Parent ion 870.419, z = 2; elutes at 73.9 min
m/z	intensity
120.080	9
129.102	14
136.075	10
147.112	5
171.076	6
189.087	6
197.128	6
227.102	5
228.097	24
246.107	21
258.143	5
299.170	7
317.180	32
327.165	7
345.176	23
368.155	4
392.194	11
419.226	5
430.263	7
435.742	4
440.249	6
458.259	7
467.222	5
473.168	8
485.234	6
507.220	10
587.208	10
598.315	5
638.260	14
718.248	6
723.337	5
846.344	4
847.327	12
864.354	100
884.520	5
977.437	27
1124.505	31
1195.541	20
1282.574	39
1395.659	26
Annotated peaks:
y7 864.35
y11 1282.57
a4 317.18
y9 1124.51
y8 977.44
y12 1395.66
b3-H2O 228.10
b4 345.18
b3 246.11
y10 1195.54
y5 638.26
y1-H2O 129.10
y7-NH3 847.33
y3 392.19
y4 507.22
internal PEMDN 587.21
imm(F) 120.08
internal PEMD 473.17
a5 430.26
b4-H2O 327.17
b5 458.26
b2 189.09
internal PEMDNM 718.25
b2-H2O 171.08
b5-H2O 440.25
y1 147.11
internal TGV 258.14
internal LSAF 419.23
b7-H2O 598.32
internal PE 227.10
y7-H2O 846.34
Rank 1: STGVLSAFLPEMDNMK (99%)
Calculated monoisotopic mass: 1738.8270 Da; Explained intensity: 91%; Backbone bonds with an ion: 12 of 15; Source protein: Deoxyuridine 5'-triphosphate nucleotidohydrolase (LOC116296262, A0A6P8HUM0); Order not fixed by the main ion series: S1-T2, P10-E11, N14-M15

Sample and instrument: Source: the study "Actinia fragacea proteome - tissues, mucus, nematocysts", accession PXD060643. Derived from Actinia fragacea. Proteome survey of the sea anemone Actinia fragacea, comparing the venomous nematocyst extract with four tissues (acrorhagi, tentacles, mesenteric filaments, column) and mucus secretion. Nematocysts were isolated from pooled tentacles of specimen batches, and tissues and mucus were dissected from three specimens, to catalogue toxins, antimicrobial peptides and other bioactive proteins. The proteins had been digested by trypsin. Spectra were acquired on Q Exactive HF.